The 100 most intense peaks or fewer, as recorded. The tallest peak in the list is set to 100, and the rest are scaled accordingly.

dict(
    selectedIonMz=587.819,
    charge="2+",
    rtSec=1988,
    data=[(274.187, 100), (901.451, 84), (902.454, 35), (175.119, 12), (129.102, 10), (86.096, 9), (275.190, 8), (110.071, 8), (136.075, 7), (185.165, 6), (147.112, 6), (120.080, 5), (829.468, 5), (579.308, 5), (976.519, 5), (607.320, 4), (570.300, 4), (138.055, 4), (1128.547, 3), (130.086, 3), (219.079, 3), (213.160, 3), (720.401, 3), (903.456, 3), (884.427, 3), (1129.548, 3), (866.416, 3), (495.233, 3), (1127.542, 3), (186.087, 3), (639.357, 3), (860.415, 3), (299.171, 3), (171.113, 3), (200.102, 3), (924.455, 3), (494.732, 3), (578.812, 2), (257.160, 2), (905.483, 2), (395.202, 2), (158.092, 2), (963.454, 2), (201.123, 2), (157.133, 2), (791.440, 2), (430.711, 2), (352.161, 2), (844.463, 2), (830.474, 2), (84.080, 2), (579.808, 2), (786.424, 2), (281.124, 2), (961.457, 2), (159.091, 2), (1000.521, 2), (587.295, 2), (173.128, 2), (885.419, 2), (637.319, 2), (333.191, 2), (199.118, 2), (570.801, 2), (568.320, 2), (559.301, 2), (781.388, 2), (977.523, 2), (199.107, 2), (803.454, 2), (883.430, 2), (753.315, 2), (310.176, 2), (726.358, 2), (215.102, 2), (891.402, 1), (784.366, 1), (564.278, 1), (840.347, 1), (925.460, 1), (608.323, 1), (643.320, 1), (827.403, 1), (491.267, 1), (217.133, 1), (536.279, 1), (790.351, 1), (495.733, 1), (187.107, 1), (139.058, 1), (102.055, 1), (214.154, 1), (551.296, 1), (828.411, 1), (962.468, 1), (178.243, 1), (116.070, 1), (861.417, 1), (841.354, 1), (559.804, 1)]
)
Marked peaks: 86.10 [immonium L/I] | 120.08 [immonium F] | 158.09 [y1-17] | 175.12 [y1] | 186.09 [int. AN] | 187.11 [int. DV-28] | 199.12 [b1] | 215.10 [int. DV] | 257.16 [y2-17] | 274.19 [y2] | 275.19 [y2 M+1] | 299.17 [int. NAI] | 536.28 [y4] | 551.30 [b5-17] | 568.32 [b5] | 578.81 [precursor-18(2+)] | 579.31 [precursor-17(2+)] | 579.81 [precursor-17(2+) M+1] | 607.32 [y5] | 608.32 [y5 M+1] | 639.36 [b6] | 720.40 [y6] | 786.42 [b7] | 791.44 [y7] | 884.43 [b8-17] | 901.45 [b8] | 902.45 [b8 M+1] | 903.46 [b8 M+2] | 905.48 [y8] | 976.52 [y9] | 977.52 [y9 M+1] | 1000.52 [b9]
Sequence: [Acetyl]-RANAIAFDVR (confidence 0.85) / none of these (confidence 0.15)
Elemental formula: C51H83N17O15 | Explained intensity: 66% | Backbone bonds with an ion: 9 of 9 | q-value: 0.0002 | Order not shown by the fragments: none

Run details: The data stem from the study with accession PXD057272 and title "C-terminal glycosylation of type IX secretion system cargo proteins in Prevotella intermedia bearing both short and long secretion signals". This one is from Prevotella intermedia ATCC 25611 = DSM 20706. Protease used: trypsin. Analysis was carried out on Orbitrap Fusion Lumos.